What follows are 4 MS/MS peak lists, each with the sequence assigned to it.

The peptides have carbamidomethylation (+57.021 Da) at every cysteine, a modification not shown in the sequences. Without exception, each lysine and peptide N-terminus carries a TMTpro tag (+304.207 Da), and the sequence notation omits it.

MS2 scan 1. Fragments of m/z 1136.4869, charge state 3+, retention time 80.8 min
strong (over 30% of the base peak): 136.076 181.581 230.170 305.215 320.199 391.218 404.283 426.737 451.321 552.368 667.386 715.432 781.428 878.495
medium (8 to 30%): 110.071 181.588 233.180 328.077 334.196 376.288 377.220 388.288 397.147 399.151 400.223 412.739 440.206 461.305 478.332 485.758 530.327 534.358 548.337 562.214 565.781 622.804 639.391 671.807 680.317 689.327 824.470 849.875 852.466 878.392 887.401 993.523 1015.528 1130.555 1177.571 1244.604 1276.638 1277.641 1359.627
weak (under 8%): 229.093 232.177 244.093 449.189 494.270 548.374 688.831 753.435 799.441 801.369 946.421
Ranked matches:
1. VGS(ph)HNAYDNDQNNGYVS(ph)DDYYTK: secure, 98%
Fragment matches:
110.071: H immonium
136.076: Y immonium
229.093: internal-NN
244.093: internal-DQ
305.215: whole tag
334.196: b4-H3PO4++
376.288: a1
391.218: b5-H3PO4++
404.283: b1
426.737: b6-H3PO4++
440.206: b5++
451.321: y1
461.305: b2
530.327: b3-H3PO4
534.358: y2-H2O
552.368: y2
565.781: b8-H3PO4++
622.804: b9-H3PO4++
667.386: b4-H3PO4
680.317: b10-H3PO4++
715.432: y3
781.428: b5-H3PO4
801.369: b12-H3PO4++
852.466: b6-H3PO4
878.495: y4
993.523: y5
1015.528: b7-H3PO4
1130.555: b8-H3PO4
1177.571: y7-H3PO4
1244.604: b9-H3PO4
1276.638: y8-H3PO4
1277.641: y8-H3PO4 isotope
1359.627: b10-H3PO4

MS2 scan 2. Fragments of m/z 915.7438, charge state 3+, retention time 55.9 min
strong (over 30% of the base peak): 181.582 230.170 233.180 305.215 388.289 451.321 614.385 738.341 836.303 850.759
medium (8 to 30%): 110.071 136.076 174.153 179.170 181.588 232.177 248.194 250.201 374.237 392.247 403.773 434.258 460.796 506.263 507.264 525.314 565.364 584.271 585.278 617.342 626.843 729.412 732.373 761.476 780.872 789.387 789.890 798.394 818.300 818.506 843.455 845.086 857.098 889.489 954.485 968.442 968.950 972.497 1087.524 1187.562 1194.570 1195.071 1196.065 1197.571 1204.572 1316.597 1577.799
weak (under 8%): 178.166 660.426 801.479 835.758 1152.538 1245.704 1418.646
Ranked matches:
1. S(ph)KNES(ph)DNDDENDYK: secure, 99%
Fragment matches:
136.076: Y immonium
305.215: whole tag
403.773: b2-H3PO4++
451.321: y1
460.796: b3-H3PO4++
525.314: b4-H3PO4++
614.385: y2
729.412: y3
780.872: b8-H3PO4++
843.455: y4
954.485: y5-H2O
972.497: y5
1087.524: y6
1316.597: y8

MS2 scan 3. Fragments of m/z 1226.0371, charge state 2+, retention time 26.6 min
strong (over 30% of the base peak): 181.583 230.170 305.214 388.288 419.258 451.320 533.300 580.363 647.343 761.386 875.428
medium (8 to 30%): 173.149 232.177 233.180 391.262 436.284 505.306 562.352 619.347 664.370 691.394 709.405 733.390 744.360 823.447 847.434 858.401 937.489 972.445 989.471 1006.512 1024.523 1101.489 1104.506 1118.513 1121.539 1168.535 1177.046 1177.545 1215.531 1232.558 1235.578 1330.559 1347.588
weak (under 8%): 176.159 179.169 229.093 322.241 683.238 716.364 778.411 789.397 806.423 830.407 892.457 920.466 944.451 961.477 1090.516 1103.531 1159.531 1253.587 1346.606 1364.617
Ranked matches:
1. NNNNNNENDS(ph)NNEEK: secure, 99%
Fragment matches:
229.093: internal-NN
305.214: whole tag
391.262: a1
419.258: b1
451.320: y1
505.306: a2
533.300: b2
562.352: y2-H2O
580.363: y2
619.347: a3
647.343: b3
691.394: y3-H2O
709.405: y3
733.390: a4
744.360: b4-NH3
761.386: b4
806.423: y4-NH3
823.447: y4
847.434: a5
858.401: b5-NH3
875.428: b5
920.466: y5-NH3
937.489: y5
961.477: a6
972.445: b6-NH3
989.471: b6
1006.512: y6-H3PO4
1090.516: a7
1101.489: b7-NH3
1118.513: b7
1121.539: y7-H3PO4
1177.046: prec-H3PO4++
1177.545: prec-H3PO4++ isotope
1215.531: b8-NH3
1232.558: b8
1235.578: y8-H3PO4
1330.559: b9-NH3
1347.588: b9
1364.617: y9-H3PO4

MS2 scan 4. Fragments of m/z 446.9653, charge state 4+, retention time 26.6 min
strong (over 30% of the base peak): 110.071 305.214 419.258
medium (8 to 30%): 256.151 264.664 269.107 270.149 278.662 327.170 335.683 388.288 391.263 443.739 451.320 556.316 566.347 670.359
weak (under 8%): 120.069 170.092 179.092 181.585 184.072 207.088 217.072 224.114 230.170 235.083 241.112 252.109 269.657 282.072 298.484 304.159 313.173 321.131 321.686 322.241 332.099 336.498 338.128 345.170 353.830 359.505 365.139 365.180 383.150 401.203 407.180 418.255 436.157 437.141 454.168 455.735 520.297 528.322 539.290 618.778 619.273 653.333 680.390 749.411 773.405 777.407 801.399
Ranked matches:
1. NHNMHS(ph)NDK: secure, 99%
Fragment matches:
110.071: H immonium
224.114: internal-HN-CO
241.112: internal-MH-CO
252.109: internal-HN
269.107: internal-MH
269.657: b2-H2O++
270.149: b2-NH3++
278.662: b2++
305.214: whole tag
327.170: b3-NH3++
335.683: b3++
383.150: internal-HNM
391.263: a1
401.203: b4++
419.258: b1
443.739: y5-H3PO4++
451.320: y1
528.322: a2
539.290: b2-NH3
556.316: b2
566.347: y2
618.778: b8-H3PO4++
653.333: b3-NH3
670.359: b3
680.390: y3
749.411: y4-H3PO4
773.405: a4
801.399: b4

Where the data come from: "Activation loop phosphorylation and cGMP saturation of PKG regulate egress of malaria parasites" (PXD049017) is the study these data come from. The sample material stems from Plasmodium falciparum 3D7. The study examines how stimulation loop phosphorylation (T695) and cGMP binding regulate the Plasmodium falciparum cGMP-dependent protein kinase PKG during egress. Schizonts from a PKG-GFP control line and rapamycin-treated T695A and T695E mutant lines were synchronised with compound 2, released for 15 minutes, and profiled by TMTpro 18-plex phosphoproteomics. All conditions are mixed in each run. Conditions of this sample: strain: 3D7; material: schizonts; treatment: compound 2 for 2 h then washout for 15 min; extract: phosphopeptides (SMOAC TiO2 and Fe-NTA), high pH reversed-phase fraction; tmt mix: PKG-GFP control, pkg T695A and pkg T695E lines (rapamycin treated), 3 biological x 2 technical replicates; fraction: 4. The enzyme used for digestion was trypsin. Mass spectrometer Orbitrap Eclipse, fragmentation HCD.